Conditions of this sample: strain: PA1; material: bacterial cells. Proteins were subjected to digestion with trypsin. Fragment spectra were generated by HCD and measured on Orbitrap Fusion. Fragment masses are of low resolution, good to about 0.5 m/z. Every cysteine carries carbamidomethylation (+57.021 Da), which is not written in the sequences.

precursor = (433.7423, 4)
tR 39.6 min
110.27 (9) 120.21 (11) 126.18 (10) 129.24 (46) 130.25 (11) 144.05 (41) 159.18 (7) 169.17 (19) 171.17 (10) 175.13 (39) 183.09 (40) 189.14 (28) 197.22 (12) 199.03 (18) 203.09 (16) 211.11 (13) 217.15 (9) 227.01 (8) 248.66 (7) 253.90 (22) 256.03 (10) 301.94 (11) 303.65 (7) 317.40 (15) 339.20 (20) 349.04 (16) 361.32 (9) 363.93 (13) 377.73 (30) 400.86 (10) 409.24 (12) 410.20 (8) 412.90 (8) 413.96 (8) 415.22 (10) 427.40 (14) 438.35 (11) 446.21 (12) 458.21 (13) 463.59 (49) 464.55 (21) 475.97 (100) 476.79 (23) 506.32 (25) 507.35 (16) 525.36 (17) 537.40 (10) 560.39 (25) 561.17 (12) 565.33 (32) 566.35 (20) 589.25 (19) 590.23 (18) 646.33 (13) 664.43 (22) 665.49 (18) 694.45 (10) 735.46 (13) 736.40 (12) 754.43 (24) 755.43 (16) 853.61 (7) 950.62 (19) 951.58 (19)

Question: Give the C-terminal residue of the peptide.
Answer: Residue: arginine (R).

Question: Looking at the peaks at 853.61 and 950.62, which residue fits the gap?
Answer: The separation is 97.01, consistent with proline (P) at residue mass 97.05.

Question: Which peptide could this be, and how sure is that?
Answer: {"DTGAPIKVPVGHNTLGR": "99%"}

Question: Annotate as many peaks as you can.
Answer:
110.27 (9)[imm. H] 120.21 (11)[?] 126.18 (10)[?] 129.24 (46)[?] 130.25 (11)[?] 144.05 (41)[?] 159.18 (7)[?] 169.17 (19)[?] 171.17 (10)[?] 175.13 (39)[y1] 183.09 (40)[?] 189.14 (28)[a2] 197.22 (12)[?] 199.03 (18)[b2-H2O] 203.09 (16)[?] 211.11 (13)[?] 217.15 (9)[b2] 227.01 (8)[?] 248.66 (7)[?] 253.90 (22)[?] 256.03 (10)[?] 301.94 (11)[?] 303.65 (7)[?] 317.40 (15)[?] 339.20 (20)[?] 349.04 (16)[?] 361.32 (9)[?] 363.93 (13)[?] 377.73 (30)[?] 400.86 (10)[?] 409.24 (12)[?] 410.20 (8)[?] 412.90 (8)[?] 413.96 (8)[?] 415.22 (10)[?] 427.40 (14)[y8 2+] 438.35 (11)[?] 446.21 (12)[y4] 458.21 (13)[?] 463.59 (49)[y13 3+ or b14 3+] 464.55 (21)[?] 475.97 (100)[y9 2+] 476.79 (23)[?] 506.32 (25)[?] 507.35 (16)[?] 525.36 (17)[y10 2+] 537.40 (10)[b6-H2O] 560.39 (25)[y5] 561.17 (12)[?] 565.33 (32)[?] 566.35 (20)[?] 589.25 (19)[y11 2+] 590.23 (18)[?] 646.33 (13)[?] 664.43 (22)[?] 665.49 (18)[?] 694.45 (10)[b14 2+ or y13 2+] 735.46 (13)[?] 736.40 (12)[?] 754.43 (24)[y7] 755.43 (16)[?] 853.61 (7)[y8] 950.62 (19)[y9] 951.58 (19)[?]

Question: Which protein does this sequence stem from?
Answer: ATP synthase subunit beta (atpD, A0A1S1P256), residues 81 to 97.

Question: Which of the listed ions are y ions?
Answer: y1, y4, y5, y7, y8, y9, y10 and y11.

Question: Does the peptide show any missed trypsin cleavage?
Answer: 1, after K7.